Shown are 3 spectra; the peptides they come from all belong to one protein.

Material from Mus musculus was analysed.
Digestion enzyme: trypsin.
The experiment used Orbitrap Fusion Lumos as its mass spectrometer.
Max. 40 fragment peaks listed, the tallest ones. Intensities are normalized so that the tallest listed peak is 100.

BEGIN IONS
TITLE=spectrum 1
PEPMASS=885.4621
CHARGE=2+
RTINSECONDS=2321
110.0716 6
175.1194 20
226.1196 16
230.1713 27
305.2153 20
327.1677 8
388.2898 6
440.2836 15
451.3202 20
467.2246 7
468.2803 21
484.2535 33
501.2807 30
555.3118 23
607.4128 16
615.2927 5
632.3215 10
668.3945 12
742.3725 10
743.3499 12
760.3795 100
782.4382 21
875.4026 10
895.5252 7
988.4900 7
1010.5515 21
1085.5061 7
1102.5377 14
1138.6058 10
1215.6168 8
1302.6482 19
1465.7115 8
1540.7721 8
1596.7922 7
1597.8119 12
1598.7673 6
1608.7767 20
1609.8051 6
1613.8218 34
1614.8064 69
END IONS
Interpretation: (+304.21)-YSINIDQMPQTR, probability 99%
Ions assigned: y1 (175.12); int. PQ (226.12); cleaved tag (305.22); int. PQT (327.17); a1 (440.28); b1 (468.28); y4-NH3 (484.25); y4 (501.28); b2 (555.31); y5-NH3 (615.29); y5 (632.32); b3 (668.39); y6-H2O (742.37); y6-NH3 (743.35); y6 (760.38); b4 (782.44); y7 (875.40); b5 (895.53); y8 (988.49); b6 (1010.55); y9-NH3 (1085.51); y9 (1102.54); b7 (1138.61); y10 (1215.62); y11 (1302.65)

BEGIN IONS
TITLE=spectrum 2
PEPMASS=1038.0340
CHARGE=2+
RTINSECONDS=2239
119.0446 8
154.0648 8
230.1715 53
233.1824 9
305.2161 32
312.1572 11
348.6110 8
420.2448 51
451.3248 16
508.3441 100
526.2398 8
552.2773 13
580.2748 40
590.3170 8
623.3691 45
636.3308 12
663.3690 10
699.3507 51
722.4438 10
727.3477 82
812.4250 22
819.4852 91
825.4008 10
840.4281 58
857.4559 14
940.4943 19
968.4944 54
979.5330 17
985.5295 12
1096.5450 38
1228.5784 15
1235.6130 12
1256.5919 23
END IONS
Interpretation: (+304.21)-DC(+57.02)FLQQC(+57.02)PVDGK(+304.21), probability 99%
Ions assigned: cleaved tag (305.22); int. PVD (312.16); b1 (420.24); y1 (451.32); y2 (508.34); a2 (552.28); b2 (580.27); y3 (623.37); a3 (699.35); y4 (722.44); b3 (727.35); y5 (819.49); b4 (840.43); a5 (940.49); b5 (968.49); y6 (979.53); b6 (1096.55); a7 (1228.58); b7 (1256.59)

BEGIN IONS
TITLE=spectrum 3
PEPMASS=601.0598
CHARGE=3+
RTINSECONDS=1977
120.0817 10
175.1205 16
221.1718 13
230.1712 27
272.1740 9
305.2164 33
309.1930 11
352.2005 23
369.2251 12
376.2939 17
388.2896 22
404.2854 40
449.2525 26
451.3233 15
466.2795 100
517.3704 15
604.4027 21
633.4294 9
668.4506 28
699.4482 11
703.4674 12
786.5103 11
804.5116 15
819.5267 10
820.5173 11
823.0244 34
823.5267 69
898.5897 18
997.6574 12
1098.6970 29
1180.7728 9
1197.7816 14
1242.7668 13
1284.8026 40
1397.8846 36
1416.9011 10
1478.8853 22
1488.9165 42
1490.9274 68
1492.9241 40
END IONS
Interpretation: (+304.21)-VISVTVK(+304.21)PPPR, probability 99%
Ions assigned: y1 (175.12); y2 (272.17); cleaved tag (305.22); y3-NH3 (352.20); y3 (369.23); a1 (376.29); b1 (404.29); y4-NH3 (449.25); y4 (466.28); b2 (517.37); b3 (604.40); int. TVK(+304.21) (633.43); b7 2+ (668.45); y10 2+ (699.45); b4 (703.47); b5-H2O (786.51); b5 (804.51); y5 (898.59); y6 (997.66); y7 (1098.70); y8 (1197.78); y9 (1284.80); y10 (1397.88)

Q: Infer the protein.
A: Adhesion G protein-coupled receptor B1 (Adgrb1, Q3UHD1).